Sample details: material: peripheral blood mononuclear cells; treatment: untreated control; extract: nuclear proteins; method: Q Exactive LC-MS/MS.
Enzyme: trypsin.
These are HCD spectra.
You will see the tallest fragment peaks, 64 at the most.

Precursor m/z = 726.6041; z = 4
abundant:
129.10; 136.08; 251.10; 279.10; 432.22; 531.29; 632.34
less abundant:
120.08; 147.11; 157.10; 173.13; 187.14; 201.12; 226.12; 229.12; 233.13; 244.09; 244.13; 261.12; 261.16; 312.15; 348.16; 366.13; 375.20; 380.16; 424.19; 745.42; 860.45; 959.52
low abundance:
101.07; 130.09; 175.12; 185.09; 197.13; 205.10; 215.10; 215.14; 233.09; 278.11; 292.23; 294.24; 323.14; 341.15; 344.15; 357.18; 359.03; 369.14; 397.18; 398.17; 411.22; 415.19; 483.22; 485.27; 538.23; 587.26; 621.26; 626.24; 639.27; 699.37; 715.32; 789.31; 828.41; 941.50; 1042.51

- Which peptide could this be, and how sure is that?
  N(deam)YSPYYNTIDDLKDQIVDLTVGNNK (99%)

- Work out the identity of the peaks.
  101.07 = Imm-Q | 129.10 = y1-H2O | 130.09 = y1-NH3 | 136.08 = Imm-Y | 147.11 = y1 | 157.10 = int(VG) | 173.13 = int(TV-CO) | 185.09 = int(SP) | 187.14 = int(TI-CO) | 197.13 = int(TI-H2O) | 201.12 = int(TV) | 215.10 = int(VD) | 215.14 = int(TI) | 229.12 = int(ID) | 233.13 = int(PY-CO) | 244.09 = int(DQ) | 244.13 = y2-NH3 | 251.10 = a2 | 261.12 = int(PY) | 261.16 = y2 | 278.11 = int(YN) | 279.10 = b2 | 344.15 = int(IDD) | 348.16 = int(YSP) | 357.18 = int(DQI) | 366.13 = b3 | 375.20 = y3 | 415.19 = y4-NH3 | 424.19 = int(PYY) | 432.22 = y4 | 485.27 = int(LKDQ) | 531.29 = y5 | 538.23 = int(PYYN) | 626.24 = b5 | 632.34 = y6 | 745.42 = y7 | 789.31 = b6 | 860.45 = y8 | 941.50 = y9-H2O | 959.52 = y9

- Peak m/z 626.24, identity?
  The ion observed at m/z 626.24 is b5. It represents the first 5 residues (NYSPY), charge 1+.